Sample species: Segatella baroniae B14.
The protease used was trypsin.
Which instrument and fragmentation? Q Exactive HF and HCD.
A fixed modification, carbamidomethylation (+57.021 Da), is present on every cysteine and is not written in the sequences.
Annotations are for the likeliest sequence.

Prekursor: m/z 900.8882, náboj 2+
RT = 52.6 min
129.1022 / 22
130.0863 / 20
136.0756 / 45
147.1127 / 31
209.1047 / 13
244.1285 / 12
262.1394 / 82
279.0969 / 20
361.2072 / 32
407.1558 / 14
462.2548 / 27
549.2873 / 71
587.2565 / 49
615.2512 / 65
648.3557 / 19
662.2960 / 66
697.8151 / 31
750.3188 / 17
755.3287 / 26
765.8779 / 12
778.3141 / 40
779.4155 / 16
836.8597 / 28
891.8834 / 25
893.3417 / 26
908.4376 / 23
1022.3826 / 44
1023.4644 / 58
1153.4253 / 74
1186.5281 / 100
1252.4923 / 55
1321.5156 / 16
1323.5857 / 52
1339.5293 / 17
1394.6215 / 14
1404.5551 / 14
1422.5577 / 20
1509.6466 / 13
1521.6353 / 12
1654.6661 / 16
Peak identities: y1 +K (147.1127); y2 +D (262.1394); y3 +V (361.2072); y4 +T (462.2548); y5 +S (549.2873); y6 +V (648.3557); y8 +EM (908.4376); y9 +D (1023.4644); y10 +Y (1186.5281); y11 +H (1323.5857); y11++ (662.2960); y12 +A (1394.6215); y12++ (697.8151); y13 +D (1509.6466); y13++ (755.3287); y14++ +Y (836.8597); b4 (407.1558); b6 +AH (615.2512); b7 +Y (778.3141); b8 +D (893.3417); b9 +E (1022.3826); b10 +M (1153.4253); b11 +V (1252.4923); b12 +S (1339.5293); b15 +TVD (1654.6661); y1-H2O (129.1022); y1-NH3 (130.0863); y2-H2O (244.1285); b12-H2O (1321.5156); b13-H2O (1422.5577); b14-H2O (1521.6353); a6 (587.2565); a7 (750.3188); prec-H2O++ (891.8834); internal AH (209.1047); internal YD (279.0969); imm(Y) (136.0756)
Candidate: GAYDAHYDEMVSTVDK
Reliability: secure
Modifications: none; Elemental formula: C77H113N19O29S; Calculated mass: 1799.7672 Da; Matched intensity: 97%; From protein: Putative membrane protein (PBR_0103, D8E0Q3); Residues: 423-438; Organism: Segatella baroniae; Measured neutral mass: 1799.762 Da; Residues whose order the peaks leave open: G1-A2